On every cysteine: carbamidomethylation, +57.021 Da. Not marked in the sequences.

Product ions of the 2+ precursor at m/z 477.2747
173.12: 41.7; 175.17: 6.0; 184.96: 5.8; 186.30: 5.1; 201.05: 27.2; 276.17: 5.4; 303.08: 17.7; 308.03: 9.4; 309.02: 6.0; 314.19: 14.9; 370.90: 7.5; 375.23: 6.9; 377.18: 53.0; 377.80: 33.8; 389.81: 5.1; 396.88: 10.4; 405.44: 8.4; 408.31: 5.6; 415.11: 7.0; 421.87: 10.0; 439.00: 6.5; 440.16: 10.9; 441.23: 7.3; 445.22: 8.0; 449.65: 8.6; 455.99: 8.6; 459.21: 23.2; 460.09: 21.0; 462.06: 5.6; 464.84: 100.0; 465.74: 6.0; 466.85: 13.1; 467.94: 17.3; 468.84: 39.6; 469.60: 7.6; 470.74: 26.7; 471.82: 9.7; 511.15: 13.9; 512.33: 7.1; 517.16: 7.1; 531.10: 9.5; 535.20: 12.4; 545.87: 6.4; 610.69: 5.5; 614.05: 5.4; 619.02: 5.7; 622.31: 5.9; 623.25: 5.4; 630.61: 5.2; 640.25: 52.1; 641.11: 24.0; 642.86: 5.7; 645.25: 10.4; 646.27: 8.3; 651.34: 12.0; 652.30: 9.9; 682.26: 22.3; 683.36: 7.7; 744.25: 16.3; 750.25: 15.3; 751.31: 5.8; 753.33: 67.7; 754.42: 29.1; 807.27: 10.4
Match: SLIEAHVGK, probability 99%
Formula: C42H72N12O13
Matched intensity: 40%
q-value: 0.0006
Neutral mass: 952.535 Da
Stretches of unproven order: S1-L2
Peak assignments: [(303.08, "y3"), (440.16, "y4"), (511.15, "y5"), (640.25, "y6"), (753.33, "y7"), (377.18, "y7^2+"), (201.05, "b2"), (314.19, "b3"), (651.34, "b6"), (750.25, "b7"), (807.27, "b8"), (622.31, "y6-H2O"), (173.12, "a2"), (641.11, "y6 M+1"), (751.31, "b7 M+1"), (754.42, "y7 M+1")]

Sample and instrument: Protease used: trypsin. How were the ions fragmented? By CID. Fragment m/z values are accurate only to about 0.5.